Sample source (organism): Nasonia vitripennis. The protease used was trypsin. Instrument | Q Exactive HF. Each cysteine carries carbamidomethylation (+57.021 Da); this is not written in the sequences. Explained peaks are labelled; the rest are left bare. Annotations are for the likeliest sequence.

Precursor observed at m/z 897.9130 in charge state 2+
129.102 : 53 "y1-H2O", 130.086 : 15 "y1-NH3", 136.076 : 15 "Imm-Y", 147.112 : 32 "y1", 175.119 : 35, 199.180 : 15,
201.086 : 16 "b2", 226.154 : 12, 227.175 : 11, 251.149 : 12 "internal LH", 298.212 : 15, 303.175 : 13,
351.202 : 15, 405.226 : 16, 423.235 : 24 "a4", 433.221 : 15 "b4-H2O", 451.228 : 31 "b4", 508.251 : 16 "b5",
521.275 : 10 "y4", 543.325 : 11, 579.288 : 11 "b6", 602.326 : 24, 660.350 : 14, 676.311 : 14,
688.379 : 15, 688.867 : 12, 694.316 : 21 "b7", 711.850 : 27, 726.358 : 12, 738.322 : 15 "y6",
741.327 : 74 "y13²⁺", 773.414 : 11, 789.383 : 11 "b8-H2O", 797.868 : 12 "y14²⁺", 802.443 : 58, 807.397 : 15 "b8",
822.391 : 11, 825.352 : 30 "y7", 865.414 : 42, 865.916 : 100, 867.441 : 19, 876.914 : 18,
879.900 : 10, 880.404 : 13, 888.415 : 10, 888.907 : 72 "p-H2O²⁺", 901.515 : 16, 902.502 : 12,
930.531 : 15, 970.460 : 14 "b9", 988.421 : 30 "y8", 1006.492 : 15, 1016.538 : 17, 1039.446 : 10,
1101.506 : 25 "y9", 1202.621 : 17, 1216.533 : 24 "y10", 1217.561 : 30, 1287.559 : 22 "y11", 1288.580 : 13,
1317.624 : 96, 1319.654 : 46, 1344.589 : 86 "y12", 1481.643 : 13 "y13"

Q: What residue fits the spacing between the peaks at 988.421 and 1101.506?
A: Here the gap is 113.085, a match for leucine or isoleucine (L/I) with its residue mass of 113.084.

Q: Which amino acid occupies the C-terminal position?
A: Lysine (K)

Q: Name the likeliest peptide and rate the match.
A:
1. EALHGADIYSGCCTLK: 99%

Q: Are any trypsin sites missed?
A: It has none.

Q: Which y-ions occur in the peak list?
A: y1, y4, y6, y7, y8, y9, y10, y11, y12, y13 and y14.

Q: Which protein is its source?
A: RRM domain-containing protein (A0A7M7Q878), residues 100 to 115; the same sequence is also encoded elsewhere (other genes: 1).

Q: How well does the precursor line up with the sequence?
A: m/z calculated: 897.9111. Resulting error: +2.1 ppm.